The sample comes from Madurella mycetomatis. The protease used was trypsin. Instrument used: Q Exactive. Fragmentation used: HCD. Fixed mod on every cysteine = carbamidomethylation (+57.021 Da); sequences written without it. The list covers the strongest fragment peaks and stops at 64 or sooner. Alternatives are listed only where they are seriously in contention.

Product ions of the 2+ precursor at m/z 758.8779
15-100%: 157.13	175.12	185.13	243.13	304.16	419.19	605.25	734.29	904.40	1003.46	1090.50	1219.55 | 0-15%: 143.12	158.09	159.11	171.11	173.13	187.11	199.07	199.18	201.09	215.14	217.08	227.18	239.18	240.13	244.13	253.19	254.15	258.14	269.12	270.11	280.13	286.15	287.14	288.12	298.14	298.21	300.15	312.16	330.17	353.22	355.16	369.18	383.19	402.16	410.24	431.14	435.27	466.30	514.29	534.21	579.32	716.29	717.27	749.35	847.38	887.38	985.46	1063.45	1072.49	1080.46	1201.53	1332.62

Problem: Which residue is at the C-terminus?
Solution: Arginine, written R.

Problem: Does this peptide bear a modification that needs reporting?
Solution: No reportable modification.

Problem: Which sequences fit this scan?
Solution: ALLESVGIEADDER (very strong, 99%)

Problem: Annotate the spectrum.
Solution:
143.12	int GI-CO
157.13	a2
158.09	y1-NH3
159.11	int SV-CO
171.11	int GI
175.12	y1
185.13	b2
187.11	int SV
199.07	int ES-H2O
199.18	int LL-CO
201.09	int EA
215.14	int LE-CO
217.08	int ES
227.18	int LL
243.13	int LE
286.15	y2-H2O
287.14	y2-NH3
298.21	b3
300.15	int GIE
304.16	y2
312.16	int LES-H2O
330.17	int LES
402.16	y3-NH3
419.19	y3
431.14	int EADD
514.29	b5
534.21	y4
605.25	y5
716.29	y6-H2O
717.27	y6-NH3
734.29	y6
847.38	y7
887.38	y8-NH3
904.40	y8
985.46	y9-H2O
1003.46	y9
1072.49	y10-H2O
1090.50	y10
1201.53	y11-H2O
1219.55	y11
1332.62	y12

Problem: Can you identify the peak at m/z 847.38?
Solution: Ion y7 is the peak at m/z 847.38: the last 7 residues (IEADDER), charge 1+.